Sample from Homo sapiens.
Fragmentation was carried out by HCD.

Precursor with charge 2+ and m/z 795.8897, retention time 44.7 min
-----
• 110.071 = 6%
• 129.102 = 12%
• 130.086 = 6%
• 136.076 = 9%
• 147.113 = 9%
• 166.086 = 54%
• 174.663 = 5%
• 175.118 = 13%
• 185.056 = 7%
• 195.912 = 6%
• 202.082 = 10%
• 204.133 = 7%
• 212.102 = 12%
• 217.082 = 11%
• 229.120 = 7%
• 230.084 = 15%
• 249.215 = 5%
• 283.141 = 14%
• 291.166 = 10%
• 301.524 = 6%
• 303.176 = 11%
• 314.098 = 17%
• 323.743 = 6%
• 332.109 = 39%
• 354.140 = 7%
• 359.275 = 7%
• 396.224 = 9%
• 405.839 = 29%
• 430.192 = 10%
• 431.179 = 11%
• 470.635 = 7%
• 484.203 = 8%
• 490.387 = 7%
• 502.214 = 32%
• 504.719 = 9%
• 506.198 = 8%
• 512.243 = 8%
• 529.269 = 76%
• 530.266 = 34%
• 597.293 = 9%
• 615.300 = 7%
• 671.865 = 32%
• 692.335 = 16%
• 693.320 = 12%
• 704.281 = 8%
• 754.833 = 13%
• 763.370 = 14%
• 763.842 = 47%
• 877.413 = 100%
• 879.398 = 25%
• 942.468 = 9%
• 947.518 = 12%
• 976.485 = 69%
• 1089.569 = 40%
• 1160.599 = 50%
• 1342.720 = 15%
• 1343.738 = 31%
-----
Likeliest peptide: N(+0.98)SEVALVNAYPEQR
Match confidence: 99%
Modified residues: deamidation on N1
Chemical formula: C68H107N19O25
Calculated monoisotopic mass: 1589.7686 Da
Precursor mass error: -2.3 ppm
Matched intensity: 52%
Observed mass: 1589.765 Da
Residues whose order the peaks leave open: N1-E3, P11-E12
What each peak is: y(7) at 877.413, y(4) at 529.269, y(8) at 976.485, y(10) at 1160.599, y(9) at 1089.569, b(3) at 332.109, b(5) at 502.214, b(3)-H2O at 314.098, y(5) at 692.335, y(6) at 763.370, y(1) at 175.118, b(4) at 431.179, SE internal at 217.082, y(2) at 303.176, immonium Y at 136.076, b(6)-H2O at 597.293, b(5)-H2O at 484.203, y(4)-NH3 at 512.243, b(6) at 615.300, b(2)-H2O at 185.056, EV internal at 229.120